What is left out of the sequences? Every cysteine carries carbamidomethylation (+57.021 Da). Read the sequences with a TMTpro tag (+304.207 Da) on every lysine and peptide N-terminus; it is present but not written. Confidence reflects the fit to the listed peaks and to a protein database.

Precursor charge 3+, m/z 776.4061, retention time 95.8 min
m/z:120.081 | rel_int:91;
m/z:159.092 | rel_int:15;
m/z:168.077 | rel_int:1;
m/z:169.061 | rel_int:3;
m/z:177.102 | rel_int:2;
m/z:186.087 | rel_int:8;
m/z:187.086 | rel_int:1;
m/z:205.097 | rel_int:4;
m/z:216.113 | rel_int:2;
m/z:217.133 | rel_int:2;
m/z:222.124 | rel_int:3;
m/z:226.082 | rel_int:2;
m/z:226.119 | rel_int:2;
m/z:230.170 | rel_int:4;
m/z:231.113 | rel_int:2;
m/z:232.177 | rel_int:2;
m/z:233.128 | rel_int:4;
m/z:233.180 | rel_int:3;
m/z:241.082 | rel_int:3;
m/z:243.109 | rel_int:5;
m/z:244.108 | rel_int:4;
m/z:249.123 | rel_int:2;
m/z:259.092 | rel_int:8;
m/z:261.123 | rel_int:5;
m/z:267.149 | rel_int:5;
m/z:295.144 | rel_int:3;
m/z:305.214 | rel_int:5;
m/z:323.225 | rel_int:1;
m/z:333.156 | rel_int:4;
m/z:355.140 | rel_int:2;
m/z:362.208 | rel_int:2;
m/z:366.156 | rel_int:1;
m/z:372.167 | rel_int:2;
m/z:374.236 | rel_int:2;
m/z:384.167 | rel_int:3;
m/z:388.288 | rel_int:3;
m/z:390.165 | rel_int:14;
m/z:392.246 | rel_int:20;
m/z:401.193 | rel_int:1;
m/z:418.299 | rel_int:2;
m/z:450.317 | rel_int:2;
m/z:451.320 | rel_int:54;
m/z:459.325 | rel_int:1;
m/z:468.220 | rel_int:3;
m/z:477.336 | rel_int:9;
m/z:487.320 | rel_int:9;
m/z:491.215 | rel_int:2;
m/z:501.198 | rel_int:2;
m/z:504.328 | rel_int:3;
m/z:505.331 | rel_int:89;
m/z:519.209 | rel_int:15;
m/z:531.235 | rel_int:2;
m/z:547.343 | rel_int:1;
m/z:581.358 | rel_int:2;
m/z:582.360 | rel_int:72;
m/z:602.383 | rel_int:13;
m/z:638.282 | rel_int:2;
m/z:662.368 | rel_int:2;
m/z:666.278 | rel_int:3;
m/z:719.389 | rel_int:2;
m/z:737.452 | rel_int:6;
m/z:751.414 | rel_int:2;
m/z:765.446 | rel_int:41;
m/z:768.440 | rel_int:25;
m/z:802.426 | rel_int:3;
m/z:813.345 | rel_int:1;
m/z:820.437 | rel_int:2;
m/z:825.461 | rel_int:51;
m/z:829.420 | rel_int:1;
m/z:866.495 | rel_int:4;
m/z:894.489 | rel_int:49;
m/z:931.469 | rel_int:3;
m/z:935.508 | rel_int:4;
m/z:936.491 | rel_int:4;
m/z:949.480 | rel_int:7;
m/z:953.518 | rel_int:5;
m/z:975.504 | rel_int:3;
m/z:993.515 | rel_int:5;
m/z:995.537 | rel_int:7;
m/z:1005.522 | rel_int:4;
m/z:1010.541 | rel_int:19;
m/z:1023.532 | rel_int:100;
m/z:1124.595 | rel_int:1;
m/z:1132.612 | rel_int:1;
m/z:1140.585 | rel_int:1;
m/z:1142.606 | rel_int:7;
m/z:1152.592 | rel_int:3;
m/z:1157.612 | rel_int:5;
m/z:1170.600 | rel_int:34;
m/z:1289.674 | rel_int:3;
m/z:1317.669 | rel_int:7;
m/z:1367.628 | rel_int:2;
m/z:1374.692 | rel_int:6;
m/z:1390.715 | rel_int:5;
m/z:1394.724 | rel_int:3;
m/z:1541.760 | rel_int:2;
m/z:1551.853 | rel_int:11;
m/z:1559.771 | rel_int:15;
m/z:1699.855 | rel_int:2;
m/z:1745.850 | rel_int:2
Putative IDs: {"SIPYEEFFGQGWMK": "high, 99%"}
Molecular formula: C98[13C]14H161N19[15N]4O28S; Calculated mass: 2326.1953 Da; Bonds covered: 13 of 13; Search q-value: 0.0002; Species: Rattus norvegicus
Ions assigned: 120.081 immonium F, 159.092 immonium W, 177.102 int. FG-CO, 186.087 int. GQ, 205.097 int. FG, 216.113 int. GW-CO, 233.128 int. PY-CO, 241.082 int. EE-H2O, 243.109 int. GQG, 244.108 int. GW, 259.092 int. EE, 261.123 int. PY, 267.149 int. FF-CO, 295.144 int. FF, 305.214 intact tag, 333.156 int. FGQ, 372.167 int. QGW, 390.165 int. PYE, 392.246 b1, 451.320 y1, 477.336 a2, 487.320 b2-H2O, 505.331 b2, 519.209 int. PYEE, 582.360 y2, 602.383 b3, 666.278 int. PYEEF, 737.452 a4, 751.414 y3-NH3, 765.446 b4, 768.440 y3, 813.345 int. PYEEFF, 825.461 y4, 866.495 a5, 894.489 b5, 936.491 y5-NH3, 953.518 y5, 993.515 y6-NH3, 995.537 a6, 1005.522 b6-H2O, 1010.541 y6, 1023.532 b6, 1140.585 y7-NH3, 1142.606 a7, 1152.592 b7-H2O, 1157.612 y7, 1170.600 b7, 1289.674 a8, 1317.669 b8, 1374.692 b9, 1541.760 b11-H2O, 1559.771 b11, 1745.850 b12

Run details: The analysed material came from Rattus norvegicus. Conditions of this sample: material: hippocampus; time: aged (70 weeks old at start); tmt mix: ethanol gavage and water gavage rats; fraction: 12. Enzyme used for proteolysis: trypsin. Instrument = Q Exactive HF.